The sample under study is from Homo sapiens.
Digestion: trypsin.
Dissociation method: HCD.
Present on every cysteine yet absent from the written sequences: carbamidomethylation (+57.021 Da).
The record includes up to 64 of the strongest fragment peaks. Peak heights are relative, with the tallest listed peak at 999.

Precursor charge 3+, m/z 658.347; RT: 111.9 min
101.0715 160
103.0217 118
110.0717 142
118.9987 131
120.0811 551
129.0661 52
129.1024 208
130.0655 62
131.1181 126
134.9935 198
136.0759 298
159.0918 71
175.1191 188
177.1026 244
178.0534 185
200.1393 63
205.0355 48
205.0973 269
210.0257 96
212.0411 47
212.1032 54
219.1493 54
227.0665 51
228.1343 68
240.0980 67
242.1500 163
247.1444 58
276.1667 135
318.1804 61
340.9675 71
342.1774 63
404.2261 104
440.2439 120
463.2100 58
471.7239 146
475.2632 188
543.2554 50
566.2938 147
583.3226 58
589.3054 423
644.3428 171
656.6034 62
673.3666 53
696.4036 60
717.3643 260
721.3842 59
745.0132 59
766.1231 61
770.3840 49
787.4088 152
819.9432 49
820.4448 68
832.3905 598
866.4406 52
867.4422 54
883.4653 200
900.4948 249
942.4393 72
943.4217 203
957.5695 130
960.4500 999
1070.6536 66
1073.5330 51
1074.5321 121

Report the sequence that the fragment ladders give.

Precursor m/z 658.347 at 3+ works out to 1972.019 Da neutral mass.

y series read C-terminus first; origin at water plus a proton (19.018):
y1 175.1191: +156.1013 = R
y2 276.1667: +101.0476 = T
y3 404.2261: +128.0594 = Q
y4 475.2632: +71.0371 = A
y5 589.3054: +114.0422 = N
y6 717.3643: +128.0589 = Q
y7 832.3905: +115.0262 = D
y8 960.4500: +128.0595 = Q
y9 1073.5330: +113.0830 = L/I
Spacing between the final y ion and MH+: 899.49 = a gap, not read here

Reading from the N-terminal end, the b series starts at a proton (1.007):
b2 205.0973: +204.0900 = a mass that would fit F + G
b3 318.1804: +113.0831 = L/I
b? 673.3666: +355.1862 = a gap, not read here
b? 787.4088: +114.0422 = N
b? 900.4948: +113.0860 = L/I

The steps fix (204.0900 Da)L(355.1862 Da)NLLQDQNAQTR, where a mass stands for residues that they leave open. Any L could be I.

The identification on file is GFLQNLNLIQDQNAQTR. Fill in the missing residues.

- GF: calculated 204.090, observed 204.0900
- QNL: calculated 355.186, observed 355.1862
Its calculated mass is 1972.013 Da, and the precursor gives 1972.019.

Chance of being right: 0.99
Peaks accounted for:
101.0715,Q immonium
120.0811,F immonium
175.1191,y1+
177.1026,a2+
200.1393,int NL-CO
205.0973,b2+
228.1343,int NL
242.1500,int LQ
276.1667,y2+
318.1804,b3+
342.1774,int NLN
404.2261,y3+
471.7239,y8-H2O++
475.2632,y4+
543.2554,b5-NH3+
589.3054,y5+
673.3666,b6+
717.3643,y6+
770.3840,b7-NH3+
787.4088,b7+
832.3905,y7+
883.4653,b8-NH3+
900.4948,b8+
942.4393,y8-H2O+
943.4217,y8-NH3+
960.4500,y8+
1073.5330,y9+